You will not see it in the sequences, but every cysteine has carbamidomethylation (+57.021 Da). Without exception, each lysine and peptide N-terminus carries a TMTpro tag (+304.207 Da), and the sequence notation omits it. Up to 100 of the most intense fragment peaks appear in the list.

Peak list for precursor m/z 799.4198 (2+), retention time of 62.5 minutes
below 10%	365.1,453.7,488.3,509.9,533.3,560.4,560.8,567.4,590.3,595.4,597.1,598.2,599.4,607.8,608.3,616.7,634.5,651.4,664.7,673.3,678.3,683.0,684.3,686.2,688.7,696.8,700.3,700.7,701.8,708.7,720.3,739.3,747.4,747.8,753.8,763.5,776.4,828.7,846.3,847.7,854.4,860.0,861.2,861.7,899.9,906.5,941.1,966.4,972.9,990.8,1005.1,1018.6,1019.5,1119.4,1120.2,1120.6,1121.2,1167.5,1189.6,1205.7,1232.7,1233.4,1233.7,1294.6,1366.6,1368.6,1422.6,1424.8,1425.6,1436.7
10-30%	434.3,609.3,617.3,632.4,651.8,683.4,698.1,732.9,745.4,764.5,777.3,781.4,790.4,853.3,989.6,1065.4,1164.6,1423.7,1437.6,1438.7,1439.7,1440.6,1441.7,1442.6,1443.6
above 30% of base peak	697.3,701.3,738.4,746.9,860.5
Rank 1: EVVLDEGYVDR
Conf.: 0.99
PTMs: only the fixed ones; Chemical formula: C64[13C]7H113N15[15N]2O24; Theoretical neutral mass: 1596.8320 Da; Explained intensity: 32%; Cleavages seen: 7 of 10; Neutral mass: 1596.825 Da
Annotation:
609.3	y5+
738.4	y6+
853.3	y7+
966.4	y8+
1065.4	y9+
1164.6	y10+
434.3	b1+
533.3	b2+
632.4	b3+
745.4	b4+
860.5	b5+
989.6	b6+
1423.7	b10+
720.3	y6-H2O+
1018.6	a7+
790.4	parent-H2O++
739.3	y6+ isotope
854.4	y7+ isotope
990.8	b6+ isotope
1424.8	b10+ isotope

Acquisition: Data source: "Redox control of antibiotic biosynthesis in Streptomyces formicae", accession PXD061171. organism=Streptomyces formicae. The digesting enzyme was trypsin. Setup: Orbitrap Eclipse, CID. The fragment scans are low resolution (about ±0.5 m/z).